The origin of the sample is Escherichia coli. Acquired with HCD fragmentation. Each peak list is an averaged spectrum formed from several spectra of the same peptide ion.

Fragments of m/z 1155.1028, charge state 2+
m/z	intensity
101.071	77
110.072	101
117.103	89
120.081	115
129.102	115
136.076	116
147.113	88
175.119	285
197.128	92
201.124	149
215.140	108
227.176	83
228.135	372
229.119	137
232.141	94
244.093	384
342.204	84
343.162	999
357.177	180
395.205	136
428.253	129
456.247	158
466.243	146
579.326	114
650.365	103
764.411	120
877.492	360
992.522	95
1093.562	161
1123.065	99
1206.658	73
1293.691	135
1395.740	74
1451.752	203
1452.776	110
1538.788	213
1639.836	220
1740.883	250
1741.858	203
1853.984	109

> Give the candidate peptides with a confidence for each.
1. VQDILTTSGTSLTDINALAYGR, probability 0.99

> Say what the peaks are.
ion	m/z
y1	175.119
y2	232.141
y3	395.205
y4	466.243
y5	579.326
y6	650.365
y7	764.411
y8	877.492
y9	992.522
y10	1093.562
y11	1206.658
y12	1293.691
y14	1451.752
y15	1538.788
y16	1639.836
y17	1740.883
b2	228.135
b3	343.162
b4	456.247
a4	428.253
internal-LT-H2O	197.128
internal-SL	201.124
internal-LT	215.140
internal-IL	227.176
internal-DI	229.119
internal-QD	244.093
internal-DIL	342.204
internal-QDI	357.177
imm Q	101.071
imm Y	136.076
y14 iso1	1452.776
y17 iso1	1741.858